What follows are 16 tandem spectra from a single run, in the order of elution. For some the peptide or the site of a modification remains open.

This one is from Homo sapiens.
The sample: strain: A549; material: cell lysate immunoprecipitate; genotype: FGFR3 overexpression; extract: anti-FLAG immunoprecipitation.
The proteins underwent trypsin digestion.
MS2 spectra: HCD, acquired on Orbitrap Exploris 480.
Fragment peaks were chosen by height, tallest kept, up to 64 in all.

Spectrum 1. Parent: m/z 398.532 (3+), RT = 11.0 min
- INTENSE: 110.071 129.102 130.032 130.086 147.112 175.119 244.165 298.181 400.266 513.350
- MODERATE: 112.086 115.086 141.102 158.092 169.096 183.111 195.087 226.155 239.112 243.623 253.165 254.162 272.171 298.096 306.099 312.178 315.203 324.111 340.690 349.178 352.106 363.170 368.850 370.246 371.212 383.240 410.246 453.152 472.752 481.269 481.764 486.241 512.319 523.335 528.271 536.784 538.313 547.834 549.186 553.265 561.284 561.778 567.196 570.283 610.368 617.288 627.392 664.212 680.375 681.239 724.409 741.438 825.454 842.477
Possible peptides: unassigned
Neutral mass: 1192.574 Da

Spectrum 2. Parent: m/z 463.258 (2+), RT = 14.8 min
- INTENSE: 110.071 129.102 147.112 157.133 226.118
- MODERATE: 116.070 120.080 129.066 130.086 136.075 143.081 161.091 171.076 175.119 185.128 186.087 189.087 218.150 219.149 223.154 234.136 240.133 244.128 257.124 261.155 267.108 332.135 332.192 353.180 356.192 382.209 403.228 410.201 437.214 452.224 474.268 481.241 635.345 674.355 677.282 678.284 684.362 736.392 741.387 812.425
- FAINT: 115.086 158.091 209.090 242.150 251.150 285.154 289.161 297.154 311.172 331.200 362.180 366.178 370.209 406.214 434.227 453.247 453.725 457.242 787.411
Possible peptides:
1. IAGQ[Ammonia-loss]VAAANK, 70%
Neutral mass: 924.501 Da
Peaks accounted for: 129.102 (y1-H2O) | 130.086 (y1-NH3) | 147.112 (y1) | 157.133 (a2) | 185.128 (b2) | 242.150 (b3) | 244.128 (y2-NH3) | 257.124 (AAN internal) | 261.155 (y2) | 332.192 (y3) | 353.180 (b4) | 403.228 (y4) | 457.242 (y5-NH3) | 474.268 (y5) | 684.362 (y7) | 741.387 (y8) | 812.425 (y9)

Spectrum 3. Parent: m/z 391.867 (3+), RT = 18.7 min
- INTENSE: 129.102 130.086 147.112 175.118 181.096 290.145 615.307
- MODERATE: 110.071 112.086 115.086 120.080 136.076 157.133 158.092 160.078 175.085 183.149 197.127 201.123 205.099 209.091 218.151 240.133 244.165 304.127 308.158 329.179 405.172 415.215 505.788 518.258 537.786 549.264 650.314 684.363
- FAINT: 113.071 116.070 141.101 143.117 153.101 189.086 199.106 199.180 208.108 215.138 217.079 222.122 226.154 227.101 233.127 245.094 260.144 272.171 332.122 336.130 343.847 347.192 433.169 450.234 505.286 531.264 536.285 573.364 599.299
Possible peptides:
1. ST[Dehydrated]PYKPIDDR, 45%
2. S[Dehydrated]TPYKPIDDR, 30%
Neutral mass: 1172.579 Da
Peaks accounted for (best match): 112.086 (immonium R-NH3) | 136.076 (immonium Y) | 158.092 (y1-NH3) | 175.118 (y1) | 240.133 (a3) | 290.145 (y2) | 308.158 (y5++) | 405.172 (y3) | 518.258 (y4) | 615.307 (y5)

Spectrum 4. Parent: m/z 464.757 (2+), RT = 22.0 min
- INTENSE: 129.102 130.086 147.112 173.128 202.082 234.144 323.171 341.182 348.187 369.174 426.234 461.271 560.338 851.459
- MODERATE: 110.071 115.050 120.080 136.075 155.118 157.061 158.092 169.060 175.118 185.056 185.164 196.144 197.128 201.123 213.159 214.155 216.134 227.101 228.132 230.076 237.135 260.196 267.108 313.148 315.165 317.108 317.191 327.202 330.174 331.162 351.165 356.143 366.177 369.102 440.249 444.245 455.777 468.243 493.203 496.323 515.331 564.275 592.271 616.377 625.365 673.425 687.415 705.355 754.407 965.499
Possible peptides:
1. [Glu->pyro-Glu]-EGSLVINSK, 70%
Neutral mass: 927.499 Da
Peaks accounted for: 129.102 (y1-H2O) | 130.086 (y1-NH3) | 147.112 (y1) | 169.060 (b2) | 216.134 (y2-H2O) | 234.144 (y2) | 315.165 (INS internal) | 327.202 (VIN internal) | 330.174 (y3-H2O) | 331.162 (y3-NH3) | 341.182 (a4) | 348.187 (y3) | 351.165 (b4-H2O) | 369.174 (b4) | 440.249 (a5) | 444.245 (y4-NH3) | 461.271 (y4) | 468.243 (b5) | 560.338 (y5) | 673.425 (y6)

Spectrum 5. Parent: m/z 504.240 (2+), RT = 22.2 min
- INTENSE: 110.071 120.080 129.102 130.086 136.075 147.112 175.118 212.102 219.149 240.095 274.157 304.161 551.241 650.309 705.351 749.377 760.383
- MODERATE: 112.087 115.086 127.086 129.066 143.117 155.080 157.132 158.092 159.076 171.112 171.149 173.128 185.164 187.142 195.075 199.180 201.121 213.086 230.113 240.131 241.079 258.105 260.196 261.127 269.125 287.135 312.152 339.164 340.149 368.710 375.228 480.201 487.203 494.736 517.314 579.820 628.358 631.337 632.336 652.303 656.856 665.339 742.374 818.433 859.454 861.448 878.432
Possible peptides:
1. QEVVAC[+71.0371]MR as its M+1 isotope, 90%
Protein's organism: Homo sapiens | Neutral mass: 1006.465 Da (M+1 peak)
Peaks accounted for: 112.087 (immonium R-NH3) | 158.092 (y1-NH3) | 175.118 (y1) | 230.113 (a2) | 240.095 (b2-H2O) | 241.079 (b2-NH3) | 258.105 (b2) | 339.164 (b3-H2O) | 340.149 (b3-NH3) | 480.201 (y3) | 494.736 (p-H2O++) | 551.241 (y4) | 650.309 (y5) | 749.377 (y6)

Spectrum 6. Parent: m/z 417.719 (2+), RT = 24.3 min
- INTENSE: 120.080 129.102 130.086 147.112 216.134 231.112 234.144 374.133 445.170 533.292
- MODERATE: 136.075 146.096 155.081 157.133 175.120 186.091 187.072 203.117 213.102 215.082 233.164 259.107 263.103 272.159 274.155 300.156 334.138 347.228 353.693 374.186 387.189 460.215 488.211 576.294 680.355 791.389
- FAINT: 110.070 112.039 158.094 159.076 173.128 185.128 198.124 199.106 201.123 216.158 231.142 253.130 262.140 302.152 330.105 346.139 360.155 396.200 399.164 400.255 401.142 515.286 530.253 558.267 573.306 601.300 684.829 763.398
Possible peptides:
1. AT[Dehydrated]FDAISK, 90%
Mods: dehydration on T2 | Theoretical neutral mass: 833.4283 Da | Cleavages seen: 6 of 7 | Protein's organism: Homo sapiens | Neutral mass: 833.423 Da | Order taken from the database: D4-A5
Peaks accounted for: 120.080 (immonium F) | 129.102 (y1-H2O) | 130.086 (y1-NH3) | 147.112 (y1) | 155.081 (b2) | 157.133 (AI-CO internal) | 159.076 (DA-CO internal) | 185.128 (AI internal) | 187.072 (DA internal) | 201.123 (y4-NH3++) | 203.117 (T[Dehydrated]F-CO internal) | 213.102 (T[Dehydrated]F-H2O internal) | 216.134 (y2-H2O) | 231.112 (T[Dehydrated]F internal) | 234.144 (y2) | 263.103 (FD internal) | 272.159 (AIS internal) | 274.155 (a3) | 300.156 (DAI internal) | 302.152 (b3) | 334.138 (FDA internal) | 346.139 (T[Dehydrated]FD internal) | 347.228 (y3) | 387.189 (DAIS internal) | 399.164 (b4-H2O) | 400.255 (y4-H2O) | 460.215 (a5) | 488.211 (b5) | 515.286 (y5-H2O) | 533.292 (y5) | 601.300 (b6) | 680.355 (y6) | 763.398 (y7)

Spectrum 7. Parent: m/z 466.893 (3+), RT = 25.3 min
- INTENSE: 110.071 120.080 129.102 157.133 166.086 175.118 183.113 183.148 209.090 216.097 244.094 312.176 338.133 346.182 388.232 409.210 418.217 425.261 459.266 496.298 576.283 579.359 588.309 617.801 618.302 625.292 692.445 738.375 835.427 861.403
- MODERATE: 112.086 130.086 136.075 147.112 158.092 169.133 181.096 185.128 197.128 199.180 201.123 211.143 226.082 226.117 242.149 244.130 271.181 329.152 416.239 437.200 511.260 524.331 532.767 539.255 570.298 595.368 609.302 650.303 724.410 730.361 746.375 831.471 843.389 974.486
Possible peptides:
1. VM[+15.9949]SC[+71.0371]DSFPIRR as its M+1 isotope, 80%
Neutral mass: 1397.657 Da (M+1 peak)
Peaks accounted for: 112.086 (immonium R-NH3) | 120.080 (immonium F) | 158.092 (y1-NH3) | 175.118 (y1) | 183.113 (b2-CH4SO) | 271.181 (y4++) | 388.232 (y6++) | 524.331 (y4-NH3) | 532.767 (y8++) | 576.283 (y9++)

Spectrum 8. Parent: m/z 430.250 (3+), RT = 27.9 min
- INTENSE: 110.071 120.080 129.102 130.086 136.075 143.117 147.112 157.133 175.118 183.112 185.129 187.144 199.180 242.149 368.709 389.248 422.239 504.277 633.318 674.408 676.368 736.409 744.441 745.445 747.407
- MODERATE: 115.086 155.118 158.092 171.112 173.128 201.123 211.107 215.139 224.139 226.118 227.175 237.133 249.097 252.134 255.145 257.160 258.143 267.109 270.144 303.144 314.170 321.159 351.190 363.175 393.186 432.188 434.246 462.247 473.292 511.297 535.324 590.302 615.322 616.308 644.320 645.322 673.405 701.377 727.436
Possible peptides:
1. ST[Dehydrated]VLGLPQHVQK, 25%
2. S[Dehydrated]TVLGLPQHVQK, 15%
Neutral mass: 1287.728 Da
Peaks accounted for (best match): 110.071 (immonium H) | 129.102 (y1-H2O) | 130.086 (y1-NH3) | 147.112 (y1) | 242.149 (a3) | 252.134 (b3-H2O) | 257.160 (y2-H2O) | 258.143 (y2-NH3) | 270.144 (b3) | 363.175 (PQH internal) | 368.709 (y6++) | 422.239 (b5-H2O) | 462.247 (PQHV internal) | 511.297 (y4) | 535.324 (b6-H2O) | 590.302 (PQHVQ internal) | 736.409 (y6)

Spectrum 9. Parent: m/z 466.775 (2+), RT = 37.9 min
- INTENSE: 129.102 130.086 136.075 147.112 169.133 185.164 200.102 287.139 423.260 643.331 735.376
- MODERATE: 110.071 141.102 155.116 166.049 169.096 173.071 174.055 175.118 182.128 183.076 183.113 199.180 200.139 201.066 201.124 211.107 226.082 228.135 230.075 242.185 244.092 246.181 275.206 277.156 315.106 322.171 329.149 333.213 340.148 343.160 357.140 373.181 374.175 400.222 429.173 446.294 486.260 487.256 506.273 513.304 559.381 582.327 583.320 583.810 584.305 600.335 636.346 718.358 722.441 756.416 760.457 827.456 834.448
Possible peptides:
1. N[Ammonia-loss]LYIISVK, 75%
Neutral mass: 931.535 Da
Peaks accounted for: 129.102 (y1-H2O) | 130.086 (y1-NH3) | 136.075 (immonium Y) | 147.112 (y1) | 183.113 (a2) | 211.107 (b2) | 246.181 (y2) | 333.213 (y3) | 357.140 (b3-NH3) | 374.175 (b3) | 446.294 (y4) | 487.256 (b4) | 559.381 (y5) | 582.327 (b5-H2O) | 583.320 (b5-NH3) | 600.335 (b5) | 722.441 (y6)

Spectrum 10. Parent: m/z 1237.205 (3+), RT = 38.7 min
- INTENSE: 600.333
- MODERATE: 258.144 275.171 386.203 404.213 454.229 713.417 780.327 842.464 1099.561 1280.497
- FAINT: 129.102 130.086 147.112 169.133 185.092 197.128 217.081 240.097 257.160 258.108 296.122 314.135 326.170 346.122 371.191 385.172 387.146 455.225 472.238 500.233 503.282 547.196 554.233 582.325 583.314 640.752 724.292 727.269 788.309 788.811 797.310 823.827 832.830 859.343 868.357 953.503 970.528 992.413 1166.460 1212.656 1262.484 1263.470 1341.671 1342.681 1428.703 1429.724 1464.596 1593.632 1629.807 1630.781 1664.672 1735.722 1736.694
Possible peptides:
1. N[+0.9840]GFPHPEPDC[+71.0371]NPSEAASEESNSEIEQEIPVEQK, 85%
Protein's organism: Homo sapiens | Neutral mass: 3708.593 Da
Peaks accounted for: 129.102 (y1-H2O) | 130.086 (y1-NH3) | 147.112 (y1) | 169.133 (PV-CO internal) | 185.092 (PS internal) | 197.128 (PV internal) | 217.081 (SE internal) | 240.097 (EQ-H2O internal) | 257.160 (y2-H2O) | 258.108 (EQ internal) | 258.144 (y2-NH3) | 275.171 (y2) | 296.122 (PSE-H2O internal) | 314.135 (PSE internal) | 326.170 (PVE internal) | 346.122 (SEE internal) | 371.191 (IEQ internal) | 385.172 (PSEA internal) | 386.203 (y3-H2O) | 404.213 (y3) | 454.229 (PVEQ internal) | 500.233 (EIEQ internal) | 503.282 (y4) | 554.233 (b5) | 582.325 (y5-H2O) | 583.314 (y5-NH3) | 600.333 (y5) | 640.752 (b11++) | 713.417 (y6) | 724.292 (b13-NH3++) | 727.269 (PEPDC[+71.0371]N internal) | 780.327 (b7) | 788.309 (b14-H2O++) | 788.811 (b14-NH3++) | 797.310 (b14++) | 823.827 (b15-H2O++) | 832.830 (b15++) | 842.464 (y7) | 859.343 (b16-H2O++) | 868.357 (b16++) | 953.503 (y8-NH3) | 970.528 (y8) | 992.413 (b9) | 1099.561 (y9) | 1166.460 (b10) | 1212.656 (y10) | 1262.484 (b11-H2O) | 1263.470 (b11-NH3) | 1280.497 (b11) | 1341.671 (y11) | 1342.681 (y11 13C) | 1428.703 (y12) | 1464.596 (b13) | 1593.632 (b14) | 1629.807 (y14) | 1664.672 (b15) | 1735.722 (b16)

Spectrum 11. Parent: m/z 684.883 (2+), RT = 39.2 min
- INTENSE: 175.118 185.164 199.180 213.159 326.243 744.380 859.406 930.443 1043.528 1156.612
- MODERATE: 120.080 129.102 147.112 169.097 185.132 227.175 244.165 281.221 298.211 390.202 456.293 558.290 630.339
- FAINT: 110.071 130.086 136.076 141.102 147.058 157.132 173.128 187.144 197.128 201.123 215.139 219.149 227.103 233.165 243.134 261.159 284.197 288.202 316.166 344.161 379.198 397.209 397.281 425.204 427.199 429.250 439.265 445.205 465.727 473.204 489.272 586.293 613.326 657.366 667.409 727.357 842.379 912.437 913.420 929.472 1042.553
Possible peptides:
1. LVILAN[+0.9840]NC[+71.0371]PALR, 90%
Protein's organism: Homo sapiens | Neutral mass: 1367.751 Da
Peaks accounted for: 141.102 (PA-CO internal) | 169.097 (PA internal) | 175.118 (y1) | 185.164 (a2) | 199.180 (IL-CO internal) | 213.159 (b2) | 227.175 (IL internal) | 288.202 (y2) | 298.211 (ILA internal) | 326.243 (b3) | 397.281 (VILA internal) | 439.265 (y4-NH3) | 456.293 (y4) | 465.727 (y8++) | 630.339 (y5) | 727.357 (y6-NH3) | 744.380 (y6) | 842.379 (y7-NH3) | 859.406 (y7) | 913.420 (y8-NH3) | 930.443 (y8) | 1043.528 (y9) | 1156.612 (y10)

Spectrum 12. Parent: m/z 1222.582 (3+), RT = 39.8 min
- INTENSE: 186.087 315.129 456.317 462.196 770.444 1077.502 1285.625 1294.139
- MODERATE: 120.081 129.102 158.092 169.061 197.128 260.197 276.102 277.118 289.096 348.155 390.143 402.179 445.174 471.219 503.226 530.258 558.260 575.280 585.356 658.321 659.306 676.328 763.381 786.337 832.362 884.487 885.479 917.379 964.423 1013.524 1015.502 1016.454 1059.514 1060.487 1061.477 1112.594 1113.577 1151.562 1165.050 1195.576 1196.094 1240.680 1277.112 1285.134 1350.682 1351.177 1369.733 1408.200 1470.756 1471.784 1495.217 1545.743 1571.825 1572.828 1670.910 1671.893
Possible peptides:
1. NAEFLTC[+71.0371]NIPTSNASN[+0.9840]NMVTTEKVENGQEPVIK as its M+1 isotope, 40%
2. NAEFLTC[+71.0371]NIPTSNASNN[+0.9840]MVTTEKVENGQEPVIK as its M+1 isotope, 35%
3. NAEFLTC[+71.0371]NIPTSN[+0.9840]ASNNMVTTEKVENGQEPVIK as its M+1 isotope, 15%
Protein's organism: Homo sapiens | Neutral mass: 3664.724 Da (M+1 peak)
Peaks accounted for (best match): 120.081 (immonium F) | 129.102 (y1-H2O) | 158.092 (a2) | 169.061 (b2-NH3) | 186.087 (b2) | 197.128 (PV internal) | 260.197 (y2) | 276.102 (TC[+71.0371] internal) | 277.118 (EF internal) | 289.096 (C[+71.0371]N internal) | 315.129 (b3) | 348.155 (AEF internal) | 390.143 (TC[+71.0371]N internal) | 402.179 (C[+71.0371]NI internal) | 445.174 (b4-NH3) | 456.317 (y4) | 462.196 (b4) | 471.219 (PTSNA internal) | 503.226 (LTC[+71.0371]N internal) | 558.260 (b5-NH3) | 575.280 (b5) | 585.356 (y5) | 658.321 (b6-H2O) | 659.306 (b6-NH3) | 676.328 (b6) | 770.444 (y7) | 832.362 (b7-H2O) | 884.487 (y8) | 964.423 (b8) | 1013.524 (y9) | 1059.514 (y19++) | 1060.487 (b9-NH3) | 1077.502 (b9) | 1112.594 (y10) | 1195.576 (y22++) | 1240.680 (y11) | 1285.625 (y24-H2O++) | 1351.177 (y25++) | 1369.733 (y12) | 1408.200 (y26++) | 1470.756 (y13) | 1495.217 (y27++) | 1545.743 (y28++) | 1571.825 (y14) | 1572.828 (y14 13C) | 1670.910 (y15)

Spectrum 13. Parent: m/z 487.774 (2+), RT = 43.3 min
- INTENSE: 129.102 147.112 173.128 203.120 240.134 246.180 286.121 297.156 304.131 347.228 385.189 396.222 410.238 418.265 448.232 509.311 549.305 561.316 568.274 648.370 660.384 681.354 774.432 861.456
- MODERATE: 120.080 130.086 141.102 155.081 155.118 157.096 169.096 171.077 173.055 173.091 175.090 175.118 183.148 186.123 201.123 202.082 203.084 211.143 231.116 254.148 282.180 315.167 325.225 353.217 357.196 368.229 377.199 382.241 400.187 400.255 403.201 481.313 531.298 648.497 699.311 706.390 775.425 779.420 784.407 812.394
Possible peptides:
1. LSNVLAAMR, 99%
Mods: none | Theoretical neutral mass: 973.5379 Da | Cleavages seen: 7 of 8 | Protein's organism: Homo sapiens | Neutral mass: 973.533 Da | Peptide ends: one end was not made by the enzyme | Order taken from the database: A7-M8
Peaks accounted for: 173.128 (a2) | 175.118 (y1) | 201.123 (b2) | 297.156 (b3-H2O) | 315.167 (b3) | 377.199 (y3) | 396.222 (b4-H2O) | 448.232 (y4) | 509.311 (b5-H2O) | 561.316 (y5) | 660.384 (y6) | 774.432 (y7) | 861.456 (y8)

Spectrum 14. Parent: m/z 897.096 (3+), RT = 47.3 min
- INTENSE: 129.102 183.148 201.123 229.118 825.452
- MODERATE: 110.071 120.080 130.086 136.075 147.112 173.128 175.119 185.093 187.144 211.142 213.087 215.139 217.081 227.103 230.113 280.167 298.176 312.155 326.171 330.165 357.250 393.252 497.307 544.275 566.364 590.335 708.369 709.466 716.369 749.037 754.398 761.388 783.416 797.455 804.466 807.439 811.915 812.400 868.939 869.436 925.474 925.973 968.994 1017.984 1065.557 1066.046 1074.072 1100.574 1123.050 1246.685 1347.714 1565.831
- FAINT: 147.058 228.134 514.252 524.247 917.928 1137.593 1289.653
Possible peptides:
1. DITDPLSLNTC[+71.0371]TDEGHVVLAS[+79.9663]PLK, 90%
Protein's organism: Homo sapiens | Neutral mass: 2688.266 Da
Peaks accounted for: 110.071 (immonium H) | 129.102 (y1-H2O) | 130.086 (y1-NH3) | 147.112 (y1) | 183.148 (PL-CO internal) | 185.093 (DP-CO internal) | 187.144 (IT-CO internal) | 201.123 (a2) | 211.142 (PL internal) | 213.087 (DP internal) | 215.139 (IT internal) | 217.081 (TD internal) | 228.134 (LN internal) | 229.118 (b2) | 280.167 (PLS-H2O internal) | 298.176 (PLS internal) | 312.155 (b3-H2O) | 326.171 (DPL internal) | 330.165 (b3) | 357.250 (y3) | 497.307 (y5-H3PO4) | 524.247 (y4) | 708.369 (y6) | 709.466 (y7-H3PO4) | 761.388 (y14-H3PO4++) | 807.439 (y7) | 811.915 (y15-H3PO4++) | 868.939 (y16-H3PO4++) | 917.928 (y16++) | 925.474 (y17-H3PO4++) | 925.973 (y17-H3PO4++ 13C) | 968.994 (y18-H3PO4++) | 1017.984 (y18++) | 1074.072 (y20-H3PO4++) | 1100.574 (y10) | 1123.050 (y20++) | 1246.685 (y12-H3PO4) | 1347.714 (y13-H3PO4)

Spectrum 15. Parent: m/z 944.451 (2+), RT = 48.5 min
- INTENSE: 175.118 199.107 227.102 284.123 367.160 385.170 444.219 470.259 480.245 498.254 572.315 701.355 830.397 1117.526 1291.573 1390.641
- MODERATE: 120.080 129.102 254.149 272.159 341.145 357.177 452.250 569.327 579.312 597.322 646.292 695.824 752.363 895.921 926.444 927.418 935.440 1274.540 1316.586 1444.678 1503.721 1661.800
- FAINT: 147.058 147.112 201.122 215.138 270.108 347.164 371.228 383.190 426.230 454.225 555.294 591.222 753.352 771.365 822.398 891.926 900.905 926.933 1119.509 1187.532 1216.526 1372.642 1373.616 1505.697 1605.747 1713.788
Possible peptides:
1. PEGTIVC[+71.0371]C[+71.0371]LEEKPGDR, 90%
Protein's organism: Homo sapiens | Neutral mass: 1886.887 Da
Peaks accounted for: 175.118 (y1) | 199.107 (a2) | 215.138 (TI internal) | 227.102 (b2) | 254.149 (GTI-H2O internal) | 270.108 (PGD internal) | 272.159 (GTI internal) | 284.123 (b3) | 347.164 (y3) | 357.177 (a4) | 367.160 (b4-H2O) | 371.228 (GTIV internal) | 385.170 (b4) | 444.219 (y4) | 470.259 (a5) | 480.245 (b5-H2O) | 498.254 (b5) | 569.327 (a6) | 572.315 (y5) | 579.312 (b6-H2O) | 591.222 (C[+71.0371]C[+71.0371]LE internal) | 597.322 (b6) | 646.292 (y10++) | 695.824 (y11++) | 701.355 (y6) | 752.363 (y12++) | 753.352 (b7-H2O) | 771.365 (b7) | 822.398 (y14-H2O++) | 830.397 (y7) | 895.921 (y15++) | 935.440 (p-H2O++) | 1117.526 (y9) | 1187.532 (b10) | 1274.540 (y10-NH3) | 1291.573 (y10) | 1316.586 (b11) | 1373.616 (y11-NH3) | 1390.641 (y11) | 1444.678 (b12) | 1503.721 (y12) | 1661.800 (y14) | 1713.788 (b15)

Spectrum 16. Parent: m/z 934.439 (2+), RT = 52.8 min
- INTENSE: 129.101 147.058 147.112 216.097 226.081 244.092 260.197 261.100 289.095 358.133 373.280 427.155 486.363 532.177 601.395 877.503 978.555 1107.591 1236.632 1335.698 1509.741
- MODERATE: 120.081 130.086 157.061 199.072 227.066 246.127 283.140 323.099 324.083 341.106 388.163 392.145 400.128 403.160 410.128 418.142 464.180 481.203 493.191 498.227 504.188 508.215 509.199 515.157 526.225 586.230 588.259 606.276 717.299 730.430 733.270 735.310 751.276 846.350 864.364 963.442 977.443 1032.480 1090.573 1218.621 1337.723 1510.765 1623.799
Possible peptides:
1. NENC[+71.0371]VEETFEDLLLK as its M+1 isotope, 90%
Protein's organism: Homo sapiens | Neutral mass: 1866.863 Da (M+1 peak)
Peaks accounted for: 120.081 (immonium F) | 129.101 (y1-H2O) | 130.086 (y1-NH3) | 147.112 (y1) | 216.097 (a2) | 226.081 (b2-H2O) | 227.066 (b2-NH3) | 244.092 (b2) | 260.197 (y2) | 261.100 (NC[+71.0371]-CO internal) | 289.095 (NC[+71.0371] internal) | 341.106 (b3-NH3) | 358.133 (b3) | 373.280 (y3) | 388.163 (NC[+71.0371]V internal) | 392.145 (FED internal) | 400.128 (ENC[+71.0371]-H2O internal) | 418.142 (ENC[+71.0371] internal) | 486.363 (y4) | 493.191 (TFED internal) | 504.188 (a4) | 515.157 (b4-NH3) | 532.177 (b4) | 601.395 (y5) | 730.430 (y6) | 877.503 (y7) | 978.555 (y8) | 1090.573 (y9-NH3) | 1107.591 (y9) | 1218.621 (y10-H2O) | 1236.632 (y10) | 1335.698 (y11) | 1509.741 (y12) | 1623.799 (y13)